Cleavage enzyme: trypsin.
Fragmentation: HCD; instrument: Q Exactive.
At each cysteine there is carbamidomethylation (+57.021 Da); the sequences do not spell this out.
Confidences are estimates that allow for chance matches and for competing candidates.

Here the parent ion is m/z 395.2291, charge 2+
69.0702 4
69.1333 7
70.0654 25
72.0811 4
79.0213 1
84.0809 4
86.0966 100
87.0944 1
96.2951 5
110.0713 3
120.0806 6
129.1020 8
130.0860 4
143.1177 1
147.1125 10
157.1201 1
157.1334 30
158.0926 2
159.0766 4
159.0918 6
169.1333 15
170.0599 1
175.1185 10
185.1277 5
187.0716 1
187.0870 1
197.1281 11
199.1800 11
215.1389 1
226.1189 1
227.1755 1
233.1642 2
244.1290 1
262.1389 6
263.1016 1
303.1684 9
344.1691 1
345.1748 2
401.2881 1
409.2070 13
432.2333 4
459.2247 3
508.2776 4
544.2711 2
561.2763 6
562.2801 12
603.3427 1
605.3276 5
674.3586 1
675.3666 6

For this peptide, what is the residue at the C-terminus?
Residue: lysine (K).

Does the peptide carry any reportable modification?
The answer is no.

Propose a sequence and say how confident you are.
ALPVFDK (99%)

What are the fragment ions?
86.0966 [Imm-L/I], 157.1334 [a(2)], 70.0654 [Imm-P], 169.1333 [int PV-CO], 409.2070 [y(3)], 197.1281 [int PV], 147.1125 [y(1)], 303.1684 [y(5)^2+], 129.1020 [y(1)-H2O], 262.1389 [y(2)], 120.0806 [Imm-F], 605.3276 [y(5)], 185.1277 [b(2)], 84.0809 [Imm-K-NH3], 508.2776 [y(4)], 72.0811 [Imm-V], 130.0860 [y(1)-NH3], 459.2247 [int PVFD], 263.1016 [int FD], 244.1290 [y(2)-H2O]

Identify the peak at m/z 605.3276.
What appears at m/z 605.3276 is y(5), namely the last 5 residues (PVFDK), charge 1+.

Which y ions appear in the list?
y1, y2, y3, y4 and y5.

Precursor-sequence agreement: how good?
The computed m/z is 395.2289; the error is therefore +0.5 ppm.